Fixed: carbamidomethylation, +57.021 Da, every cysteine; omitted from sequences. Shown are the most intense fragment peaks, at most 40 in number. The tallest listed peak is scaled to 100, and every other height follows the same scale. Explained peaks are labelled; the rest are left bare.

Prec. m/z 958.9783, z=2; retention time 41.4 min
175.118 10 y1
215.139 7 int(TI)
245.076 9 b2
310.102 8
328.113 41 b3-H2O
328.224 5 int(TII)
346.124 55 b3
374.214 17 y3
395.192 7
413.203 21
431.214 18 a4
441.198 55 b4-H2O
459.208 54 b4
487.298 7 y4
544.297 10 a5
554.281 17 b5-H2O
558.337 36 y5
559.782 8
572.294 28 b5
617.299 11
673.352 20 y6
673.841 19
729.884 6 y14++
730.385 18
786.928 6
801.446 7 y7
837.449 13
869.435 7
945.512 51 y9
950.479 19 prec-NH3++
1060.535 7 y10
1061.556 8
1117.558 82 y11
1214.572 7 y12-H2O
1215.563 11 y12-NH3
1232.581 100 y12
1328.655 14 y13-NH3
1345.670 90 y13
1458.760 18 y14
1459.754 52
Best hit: EDTIILN(+0.98)GDGSKDAIAQR - high
Elemental formula: C79H133N23O32
Calculated mass: 1915.9487 Da
Precursor error: -3.5 ppm
Cleavages seen: 14 of 17
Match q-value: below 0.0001
Protein: Heat shock protein 60 (SMACR_02337, A0A8S8ZTK5)
Position in protein: 351-368
Taxon: Sordaria macrospora
Order taken from the database: E1-D2, G10-S11, A16-Q17

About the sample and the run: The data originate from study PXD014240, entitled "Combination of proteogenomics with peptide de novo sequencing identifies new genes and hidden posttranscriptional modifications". The sample material stems from Sordaria macrospora. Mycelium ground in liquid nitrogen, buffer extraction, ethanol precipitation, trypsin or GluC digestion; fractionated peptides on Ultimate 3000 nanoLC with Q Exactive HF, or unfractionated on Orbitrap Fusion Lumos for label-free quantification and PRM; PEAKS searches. Conditions of this sample: strain: R19027 (wild type); genotype: wild type; genome: PRJNA391581; material: mycelium; time: 7 days; medium: BMM liquid medium; method: trypsin digestion, pH 8. The digesting enzyme was trypsin.